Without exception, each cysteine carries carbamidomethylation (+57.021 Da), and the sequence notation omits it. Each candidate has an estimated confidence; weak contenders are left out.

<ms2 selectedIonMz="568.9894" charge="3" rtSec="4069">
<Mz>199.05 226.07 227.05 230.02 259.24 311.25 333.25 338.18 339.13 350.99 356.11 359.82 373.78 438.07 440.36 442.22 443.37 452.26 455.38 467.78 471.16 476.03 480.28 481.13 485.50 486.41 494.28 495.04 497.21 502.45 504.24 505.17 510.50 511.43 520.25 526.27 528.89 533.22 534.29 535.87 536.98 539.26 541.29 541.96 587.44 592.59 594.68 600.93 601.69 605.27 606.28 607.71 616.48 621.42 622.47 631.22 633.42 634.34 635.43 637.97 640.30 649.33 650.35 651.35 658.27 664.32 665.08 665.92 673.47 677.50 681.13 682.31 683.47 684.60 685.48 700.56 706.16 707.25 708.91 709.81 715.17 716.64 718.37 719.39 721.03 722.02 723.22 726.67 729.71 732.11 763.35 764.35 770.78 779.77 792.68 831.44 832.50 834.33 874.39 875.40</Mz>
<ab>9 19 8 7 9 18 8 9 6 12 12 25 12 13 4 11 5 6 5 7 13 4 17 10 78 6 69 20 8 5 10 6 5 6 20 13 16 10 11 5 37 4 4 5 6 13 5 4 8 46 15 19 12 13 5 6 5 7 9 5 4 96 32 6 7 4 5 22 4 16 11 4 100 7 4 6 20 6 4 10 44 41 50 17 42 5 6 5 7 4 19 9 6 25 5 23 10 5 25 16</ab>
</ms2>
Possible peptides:
  SERYLPKLITKVEE (confidence 99%)
Modifications: none
Chemical formula: C77H129N19O24
Intensity explained: 36%
Backbone bonds with an ion: 7 of 13
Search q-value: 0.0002
Protein match: Sulfite reductase [NADPH] subunit beta (sir1, Q1K9C2)
Observed mass: 1703.946 Da
Order not shown by the fragments: S1-L5, K11-V12
Annotation:
b5+ 649.33
b8++ 494.28
y6+ 718.37
y5+ 605.27
b12++ 715.17
b5+ iso1 650.35
b7+ 874.39
y6++ 359.82
y7+ 831.44
y8++ 480.28
y6+ iso1 719.39
b7+ iso1 875.40
y9++ 528.89
y5+ iso1 606.28
b6++ 373.78
b3-NH3+ 356.11
y7+ iso1 832.50
y4+ 504.24
b2-H2O+ 199.05

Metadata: In terms of species, the sample is from Schizosaccharomyces pombe OY26. Sample details: strain: oy26; material: whole cell lysate; extract: in-gel digest with GluC. Cleavage enzyme: Glu-C. The peptide ions were fragmented by CID; the mass spectrometer was LTQ Orbitrap Elite. Low-resolution MS/MS; allow 0.5 m/z on fragment masses.